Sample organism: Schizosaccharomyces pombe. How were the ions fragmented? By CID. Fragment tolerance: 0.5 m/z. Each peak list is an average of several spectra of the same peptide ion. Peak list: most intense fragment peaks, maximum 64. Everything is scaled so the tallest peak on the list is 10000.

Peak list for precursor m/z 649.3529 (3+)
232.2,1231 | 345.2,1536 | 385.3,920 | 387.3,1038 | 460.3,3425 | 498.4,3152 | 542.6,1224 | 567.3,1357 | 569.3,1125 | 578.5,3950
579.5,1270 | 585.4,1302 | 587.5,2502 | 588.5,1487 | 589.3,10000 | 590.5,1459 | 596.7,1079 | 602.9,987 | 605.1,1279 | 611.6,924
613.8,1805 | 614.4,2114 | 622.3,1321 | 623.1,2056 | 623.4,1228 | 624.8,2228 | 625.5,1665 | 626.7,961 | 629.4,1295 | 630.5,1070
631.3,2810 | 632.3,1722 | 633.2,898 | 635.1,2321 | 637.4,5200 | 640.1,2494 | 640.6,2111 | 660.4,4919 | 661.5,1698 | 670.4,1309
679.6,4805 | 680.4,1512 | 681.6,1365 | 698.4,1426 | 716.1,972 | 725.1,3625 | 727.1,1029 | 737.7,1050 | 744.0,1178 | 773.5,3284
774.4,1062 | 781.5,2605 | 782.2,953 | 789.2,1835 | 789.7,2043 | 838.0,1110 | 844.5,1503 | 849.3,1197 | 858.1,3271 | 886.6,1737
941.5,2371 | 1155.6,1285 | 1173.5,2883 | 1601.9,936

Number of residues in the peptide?
It has 19 residues.

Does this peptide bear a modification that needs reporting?
No modifications to list.

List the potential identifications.
ASLLLSLDSTTAIAEDIGR
Confidence: near certain, 99%

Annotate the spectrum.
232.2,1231 y2 | 345.2,1536 y3 | 385.3,920 b4 | 387.3,1038 y7^2+ | 460.3,3425 y4 | 498.4,3152 b5 | 542.6,1224 unassigned | 567.3,1357 y11^2+ | 569.3,1125 unassigned | 578.5,3950 b12-H2O^2+
579.5,1270 unassigned | 585.4,1302 b6 | 587.5,2502 b12^2+ | 588.5,1487 unassigned | 589.3,10000 y5 | 590.5,1459 unassigned | 596.7,1079 unassigned | 602.9,987 unassigned | 605.1,1279 unassigned | 611.6,924 unassigned
613.8,1805 unassigned | 614.4,2114 unassigned | 622.3,1321 unassigned | 623.1,2056 unassigned | 623.4,1228 unassigned | 624.8,2228 y12^2+ | 625.5,1665 unassigned | 626.7,961 unassigned | 629.4,1295 unassigned | 630.5,1070 unassigned
631.3,2810 unassigned | 632.3,1722 unassigned | 633.2,898 unassigned | 635.1,2321 b13-H2O^2+ | 637.4,5200 unassigned | 640.1,2494 unassigned | 640.6,2111 unassigned | 660.4,4919 y6 | 661.5,1698 y6 iso1 | 670.4,1309 unassigned
679.6,4805 b14^2+ | 680.4,1512 unassigned | 681.6,1365 unassigned | 698.4,1426 b7 | 716.1,972 y14-H2O^2+ | 725.1,3625 y14^2+ | 727.1,1029 unassigned | 737.7,1050 unassigned | 744.0,1178 b15^2+ | 773.5,3284 y7
774.4,1062 y7 iso1 | 781.5,2605 y15^2+ | 782.2,953 unassigned | 789.2,1835 unassigned | 789.7,2043 unassigned | 838.0,1110 y16^2+ | 844.5,1503 y8 | 849.3,1197 unassigned | 858.1,3271 b17^2+ | 886.6,1737 b18^2+
941.5,2371 unassigned | 1155.6,1285 unassigned | 1173.5,2883 unassigned | 1601.9,936 b16

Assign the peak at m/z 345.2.
m/z: 345.2 | Ion: y3 | Description: the last 3 residues (IGR), charge 1+

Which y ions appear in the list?
y2, y3, y4, y5, y6, y7, y8, y11, y12, y14, y15 and y16.

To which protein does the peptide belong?
Probable mitochondrial-processing peptidase subunit beta (qcr1, Q9P7X1), residues 374 to 392.

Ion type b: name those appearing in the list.
b4, b5, b6, b7, b12, b14, b15, b16, b17 and b18.